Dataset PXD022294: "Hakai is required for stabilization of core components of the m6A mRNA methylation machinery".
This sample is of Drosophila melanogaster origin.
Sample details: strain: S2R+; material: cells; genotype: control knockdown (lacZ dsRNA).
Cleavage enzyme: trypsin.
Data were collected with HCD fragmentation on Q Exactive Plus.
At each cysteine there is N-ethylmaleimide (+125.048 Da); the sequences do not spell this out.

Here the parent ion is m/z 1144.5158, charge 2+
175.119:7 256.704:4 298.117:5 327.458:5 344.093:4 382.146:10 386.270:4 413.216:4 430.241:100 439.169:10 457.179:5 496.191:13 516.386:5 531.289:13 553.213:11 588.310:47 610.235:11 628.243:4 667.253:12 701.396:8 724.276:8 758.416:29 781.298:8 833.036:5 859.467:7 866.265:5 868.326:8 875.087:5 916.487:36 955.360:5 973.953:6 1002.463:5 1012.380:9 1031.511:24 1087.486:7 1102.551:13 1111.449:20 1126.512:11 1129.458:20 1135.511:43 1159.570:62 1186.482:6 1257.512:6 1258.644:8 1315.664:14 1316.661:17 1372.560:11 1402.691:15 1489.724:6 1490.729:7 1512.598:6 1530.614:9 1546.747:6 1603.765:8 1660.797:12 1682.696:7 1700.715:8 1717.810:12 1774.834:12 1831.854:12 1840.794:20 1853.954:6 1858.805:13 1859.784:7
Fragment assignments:
y1+ 175.12
b7-H2O+ 382.15
y4-NH3+ 413.22
y4+ 430.24
b8-H2O+ 439.17
b8+ 457.18
b9-H2O+ 496.19
y5+ 531.29
b10-H2O+ 553.21
y6+ 588.31
b11-H2O+ 610.24
b11+ 628.24
b12-H2O+ 667.25
y7+ 701.40
b13-H2O+ 724.28
y8+ 758.42
b14-H2O+ 781.30
y9+ 859.47
b15-H2O+ 868.33
y10+ 916.49
b16-H2O+ 955.36
b17-H2O+ 1012.38
y11+ 1031.51
y29++ 1087.49
y12+ 1102.55
b18-H2O+ 1111.45
b18+ 1129.46
prec-H2O++ 1135.51
y13+ 1159.57
b19+ 1186.48
b20+ 1257.51
y14+ 1258.64
y15+ 1315.66
y15+ iso1 1316.66
b21+ 1372.56
y16+ 1402.69
y17+ 1489.72
y17+ iso1 1490.73
b23-H2O+ 1512.60
b23+ 1530.61
y18+ 1546.75
y19+ 1603.77
y20+ 1660.80
b25-H2O+ 1682.70
b25+ 1700.72
y21+ 1717.81
y22+ 1774.83
y23+ 1831.85
b27-H2O+ 1840.79
b27+ 1858.81
Best match: GGGGGGGGGGGGGGSSGVGADGTGLGTPGTR (99%)
Modifications: none
Chemical formula: C87H142N34O39
Theoretical neutral mass: 2287.0173 Da
Mass error: -0.1 ppm
Matched intensity: 91%
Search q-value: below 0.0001
Protein: non-specific serine/threonine protein kinase (msn, Q9W002)
Position in protein: 963-993
Species: Drosophila melanogaster